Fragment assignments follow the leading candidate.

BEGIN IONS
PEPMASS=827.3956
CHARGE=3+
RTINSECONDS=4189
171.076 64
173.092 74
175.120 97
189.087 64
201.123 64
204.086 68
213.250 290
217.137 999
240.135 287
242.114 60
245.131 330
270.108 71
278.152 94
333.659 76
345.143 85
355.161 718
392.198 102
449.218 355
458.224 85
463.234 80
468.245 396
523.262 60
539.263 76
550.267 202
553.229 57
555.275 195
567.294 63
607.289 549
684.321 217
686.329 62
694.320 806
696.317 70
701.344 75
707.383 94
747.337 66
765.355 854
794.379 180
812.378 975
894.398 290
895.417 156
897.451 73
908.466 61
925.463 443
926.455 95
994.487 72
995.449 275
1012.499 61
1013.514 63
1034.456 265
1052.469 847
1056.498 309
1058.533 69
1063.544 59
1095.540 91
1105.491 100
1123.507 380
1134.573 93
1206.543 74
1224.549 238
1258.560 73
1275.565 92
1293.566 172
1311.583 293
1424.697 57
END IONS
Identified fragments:
171.076: int. ST-H2O
173.092: int. TA
189.087: int. ST
201.123: int. LS
217.137: a2
240.135: int. PAA
245.131: b2
278.152: y2
345.143: int. SEQ
355.161: int. PAAD
392.198: y3
449.218: y4
458.224: int. LSEQ
468.245: int. PAADL
550.267: y5
555.275: int. PAADLS
607.289: y6
694.320: y7
747.337: y8-H2O
765.355: y8
894.398: y9
995.449: y10
1034.456: y11-H2O
1052.469: y11
1056.498: b10
1105.491: y12-H2O
1123.507: y12
1206.543: y13-H2O
1224.549: y13
1293.566: y14-H2O
1311.583: y14
Peptide call: IMPAADLSEQISTAGTEASGTGNMK
Assignment confidence: confident, 99%
Modifications: none
Molecular formula: C101H170N28O40S2
Monoisotopic mass: 2479.1571 Da
Mass error: +3.2 ppm
Bond coverage: 15 of 24
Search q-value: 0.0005
Observed mass: 2479.165 Da
Residues the ladder does not order: I1-M2, P3-Q10, M24-K25

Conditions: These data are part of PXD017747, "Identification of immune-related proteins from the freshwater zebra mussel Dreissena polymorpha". The specimen is from Dreissena polymorpha. Protease: trypsin. The instrument was Q Exactive HF.